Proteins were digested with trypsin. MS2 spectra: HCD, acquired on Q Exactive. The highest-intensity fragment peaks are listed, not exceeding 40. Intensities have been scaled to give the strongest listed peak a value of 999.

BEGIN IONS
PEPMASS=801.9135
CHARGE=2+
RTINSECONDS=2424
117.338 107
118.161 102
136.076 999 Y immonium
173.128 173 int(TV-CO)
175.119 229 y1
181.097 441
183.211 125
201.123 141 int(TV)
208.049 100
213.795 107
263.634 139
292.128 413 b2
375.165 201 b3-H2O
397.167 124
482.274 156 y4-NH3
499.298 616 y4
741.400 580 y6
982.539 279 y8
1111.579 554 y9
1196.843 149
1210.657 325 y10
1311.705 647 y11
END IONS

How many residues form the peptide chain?
Number of residues: 13.

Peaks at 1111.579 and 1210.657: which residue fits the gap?
The gap is 99.078, which matches valine (V), residue mass 99.068.

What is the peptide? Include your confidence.
YQTVEQINQPQVR [99%]